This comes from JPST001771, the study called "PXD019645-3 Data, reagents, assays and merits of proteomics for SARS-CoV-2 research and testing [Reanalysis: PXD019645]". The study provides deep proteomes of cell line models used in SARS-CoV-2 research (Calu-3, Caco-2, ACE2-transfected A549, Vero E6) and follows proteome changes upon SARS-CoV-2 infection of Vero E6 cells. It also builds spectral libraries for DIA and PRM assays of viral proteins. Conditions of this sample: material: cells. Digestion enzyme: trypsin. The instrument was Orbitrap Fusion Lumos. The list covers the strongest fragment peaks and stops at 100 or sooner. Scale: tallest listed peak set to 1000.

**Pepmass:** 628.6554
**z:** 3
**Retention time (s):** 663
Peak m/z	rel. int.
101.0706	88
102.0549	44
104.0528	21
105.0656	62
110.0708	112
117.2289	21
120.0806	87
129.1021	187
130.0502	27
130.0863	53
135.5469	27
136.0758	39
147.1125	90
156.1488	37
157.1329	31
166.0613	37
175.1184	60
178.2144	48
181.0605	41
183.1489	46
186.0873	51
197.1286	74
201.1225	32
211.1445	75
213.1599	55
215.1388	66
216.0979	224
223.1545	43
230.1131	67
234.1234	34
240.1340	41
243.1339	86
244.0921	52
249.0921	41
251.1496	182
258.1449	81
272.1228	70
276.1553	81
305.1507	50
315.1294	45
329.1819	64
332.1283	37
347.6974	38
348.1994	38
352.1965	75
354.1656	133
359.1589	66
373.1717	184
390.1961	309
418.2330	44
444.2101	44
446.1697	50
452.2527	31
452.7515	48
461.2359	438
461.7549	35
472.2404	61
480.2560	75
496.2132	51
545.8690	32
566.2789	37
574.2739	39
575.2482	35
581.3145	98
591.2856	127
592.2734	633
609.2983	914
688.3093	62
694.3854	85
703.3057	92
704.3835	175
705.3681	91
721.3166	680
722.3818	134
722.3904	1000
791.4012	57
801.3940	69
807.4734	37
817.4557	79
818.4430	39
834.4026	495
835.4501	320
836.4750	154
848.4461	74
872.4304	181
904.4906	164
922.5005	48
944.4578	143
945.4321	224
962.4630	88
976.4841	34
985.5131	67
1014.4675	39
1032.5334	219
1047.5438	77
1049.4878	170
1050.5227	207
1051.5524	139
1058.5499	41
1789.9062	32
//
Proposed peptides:
#1 LHTQELLSQLEMANEK | 0.99
Formula: C80H134N22O28S; Calculated mass: 1882.9459 Da; Precursor mass error: -0.8 ppm; Intensity explained: 64%; Neutral mass: 1882.944 Da
Fragment assignments: 101.0706 (immonium Q) | 102.0549 (immonium E) | 104.0528 (immonium M) | 110.0708 (immonium H) | 129.1021 (y1-H2O) | 130.0863 (y1-NH3) | 147.1125 (y1) | 186.0873 (int. AN) | 201.1225 (int. LS) | 215.1388 (int. EL-CO) | 216.0979 (int. SQ) | 223.1545 (a2) | 230.1131 (int. TQ) | 243.1339 (int. EL) | 244.0921 (int. NE) | 251.1496 (b2) | 258.1449 (y2-H2O) | 276.1553 (y2) | 305.1507 (b5(2+)) | 315.1294 (int. ANE) | 329.1819 (int. LSQ) | 332.1283 (int. EMA) | 352.1965 (b3) | 373.1717 (y3-NH3) | 390.1961 (y3) | 418.2330 (b7(2+)) | 444.2101 (y4-NH3) | 446.1697 (int. EMAN) | 452.7515 (b8-H2O(2+)) | 461.2359 (y4) | 461.7549 (b8(2+)) | 472.2404 (int. TQEL) | 480.2560 (b4) | 496.2132 (int. HTQE) | 575.2482 (y5-NH3) | 591.2856 (b5-H2O) | 592.2734 (y5) | 609.2983 (b5) | 694.3854 (a6) | 703.3057 (y6-H2O) | 721.3166 (y6) | 722.3818 (b6) | 817.4557 (b7-H2O) | 818.4430 (b7-NH3) | 834.4026 (y7) | 904.4906 (b8-H2O) | 922.5005 (b8) | 944.4578 (y8-H2O) | 945.4321 (y8-NH3) | 962.4630 (y8) | 1032.5334 (b9-H2O) | 1049.4878 (y9)